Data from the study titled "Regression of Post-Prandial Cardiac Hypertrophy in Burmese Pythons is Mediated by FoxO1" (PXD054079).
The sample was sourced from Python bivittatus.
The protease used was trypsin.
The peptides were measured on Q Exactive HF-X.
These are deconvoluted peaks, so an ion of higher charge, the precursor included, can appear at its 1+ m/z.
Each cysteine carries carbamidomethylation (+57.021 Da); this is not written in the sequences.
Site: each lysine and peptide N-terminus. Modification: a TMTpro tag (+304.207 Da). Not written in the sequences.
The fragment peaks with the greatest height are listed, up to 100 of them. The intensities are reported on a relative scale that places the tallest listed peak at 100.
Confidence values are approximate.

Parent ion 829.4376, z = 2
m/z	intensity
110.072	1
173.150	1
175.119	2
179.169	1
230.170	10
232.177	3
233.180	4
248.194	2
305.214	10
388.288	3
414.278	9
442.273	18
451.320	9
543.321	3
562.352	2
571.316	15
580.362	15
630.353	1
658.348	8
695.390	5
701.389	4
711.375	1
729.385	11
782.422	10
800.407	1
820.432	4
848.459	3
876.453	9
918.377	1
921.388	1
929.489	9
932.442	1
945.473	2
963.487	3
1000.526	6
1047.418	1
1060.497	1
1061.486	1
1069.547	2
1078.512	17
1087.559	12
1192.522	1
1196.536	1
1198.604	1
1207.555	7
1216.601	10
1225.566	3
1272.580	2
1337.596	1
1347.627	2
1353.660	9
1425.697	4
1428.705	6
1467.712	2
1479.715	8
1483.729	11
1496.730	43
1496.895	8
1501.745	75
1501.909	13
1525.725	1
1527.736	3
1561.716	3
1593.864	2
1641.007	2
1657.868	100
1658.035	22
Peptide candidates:
* HESAFSDEK (99%)
Chemical formula: C60[13C]14H114N14[15N]4O24
Explained intensity: 54%
Bonds covered: 8 of 8
Protein match: Myomesin-1-like (LOC103061972, A0A9F2QWU4)
Taxon: Python bivittatus
Neutral mass: 1656.861 Da
Stretches of unproven order: none
Fragment assignments:
- 110.072: H immonium
- 305.214: cleaved tag
- 414.278: a1+
- 442.273: b1+
- 451.320: y1+
- 543.321: a2+
- 562.352: y2-H2O+
- 571.316: b2+
- 580.362: y2+
- 630.353: a3+
- 658.348: b3+
- 695.390: y3+
- 701.389: a4+
- 711.375: b4-H2O+
- 729.385: b4+
- 782.422: y4+
- 820.432: precursor-H2O++
- 848.459: a5+
- 876.453: b5+
- 929.489: y5+
- 945.473: b6-H2O+
- 963.487: b6+
- 1000.526: y6+
- 1060.497: b7-H2O+
- 1069.547: y7-H2O+
- 1078.512: b7+
- 1087.559: y7+
- 1207.555: b8+
- 1216.601: y8+
- 1657.868: precursor+